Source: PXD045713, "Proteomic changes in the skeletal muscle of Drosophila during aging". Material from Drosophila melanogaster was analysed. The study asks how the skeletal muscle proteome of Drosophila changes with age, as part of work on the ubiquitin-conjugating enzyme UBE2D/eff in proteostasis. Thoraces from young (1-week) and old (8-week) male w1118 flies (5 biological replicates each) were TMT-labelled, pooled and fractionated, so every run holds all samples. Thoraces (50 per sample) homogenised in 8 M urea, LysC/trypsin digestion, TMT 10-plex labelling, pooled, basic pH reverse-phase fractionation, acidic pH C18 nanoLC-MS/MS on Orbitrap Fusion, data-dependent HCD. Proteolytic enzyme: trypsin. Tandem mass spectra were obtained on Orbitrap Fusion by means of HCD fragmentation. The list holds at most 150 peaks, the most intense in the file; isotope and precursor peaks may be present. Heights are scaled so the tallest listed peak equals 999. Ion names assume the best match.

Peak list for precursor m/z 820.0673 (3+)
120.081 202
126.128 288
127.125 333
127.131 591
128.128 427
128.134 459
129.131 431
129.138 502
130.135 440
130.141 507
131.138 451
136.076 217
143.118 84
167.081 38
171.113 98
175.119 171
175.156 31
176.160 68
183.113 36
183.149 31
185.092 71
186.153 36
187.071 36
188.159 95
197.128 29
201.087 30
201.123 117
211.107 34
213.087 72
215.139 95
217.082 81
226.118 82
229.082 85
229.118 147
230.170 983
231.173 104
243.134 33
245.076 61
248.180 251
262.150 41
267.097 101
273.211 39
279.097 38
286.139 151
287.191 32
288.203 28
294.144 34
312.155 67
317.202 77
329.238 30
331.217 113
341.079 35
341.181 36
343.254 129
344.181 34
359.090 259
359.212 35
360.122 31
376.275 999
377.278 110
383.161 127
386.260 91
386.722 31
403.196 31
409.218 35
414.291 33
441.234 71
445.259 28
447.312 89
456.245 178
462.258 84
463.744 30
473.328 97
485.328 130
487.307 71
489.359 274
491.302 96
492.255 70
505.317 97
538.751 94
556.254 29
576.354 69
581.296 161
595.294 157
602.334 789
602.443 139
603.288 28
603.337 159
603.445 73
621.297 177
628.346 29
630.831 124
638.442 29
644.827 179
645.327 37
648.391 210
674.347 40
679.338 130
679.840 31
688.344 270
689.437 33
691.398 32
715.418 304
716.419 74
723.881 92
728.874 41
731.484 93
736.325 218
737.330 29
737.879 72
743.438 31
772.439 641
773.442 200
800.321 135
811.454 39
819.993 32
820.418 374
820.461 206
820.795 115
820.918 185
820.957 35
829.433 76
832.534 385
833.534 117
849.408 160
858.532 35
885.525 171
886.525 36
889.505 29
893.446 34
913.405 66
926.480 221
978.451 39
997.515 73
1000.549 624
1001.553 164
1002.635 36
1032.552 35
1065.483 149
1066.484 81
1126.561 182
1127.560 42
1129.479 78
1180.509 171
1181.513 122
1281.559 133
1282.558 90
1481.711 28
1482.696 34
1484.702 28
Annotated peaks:
mz,ion
120.081,imm. F
126.128,reporter ion
127.125,reporter ion
127.131,reporter ion
128.128,reporter ion
128.134,reporter ion
129.131,reporter ion
129.138,reporter ion
130.135,reporter ion
130.141,reporter ion
131.138,reporter ion
175.119,y_1
230.170,tag ion
231.173,tag ion 13C
262.150,y_2
286.139,DIG internal
287.191,b_1
386.260,b_2
409.218,y_3
487.307,b_3
492.255,y_4-CH4SO
556.254,y_4
602.334,b_4
603.337,b_4 13C
621.297,y_5-CH4SO
715.418,b_5
716.419,b_5 13C
736.325,y_6-CH4SO
737.330,y_6-CH4SO 13C
772.439,b_6
773.442,b_6 13C
800.321,y_6
849.408,y_7-CH4SO
885.525,b_7
886.525,b_7 13C
913.405,y_7
978.451,y_8-CH4SO
1000.549,b_8
1001.553,b_8 13C
1065.483,y_9-CH4SO
1066.484,y_9-CH4SO 13C
1129.479,y_9
1180.509,y_10-CH4SO
1181.513,y_10-CH4SO 13C
1281.559,y_11-CH4SO
1282.558,y_11-CH4SO 13C
Possible identities:
* [TMT6plex]-GVTDIGLDLTDSEIDEM[Oxidation]FSR - very strong
Modified residues: a TMT 6/10/11-plex tag on the N-terminus and oxidation on M17 | Formula: C101[13C]4H169N24[15N]O40S | Mass error: +0.7 ppm | Explained intensity: 53% | Backbone bonds with an ion: 15 of 19 | Observed mass: 2457.180 Da | Residues whose order the peaks leave open: L9-D11, S12-E13, D15-E16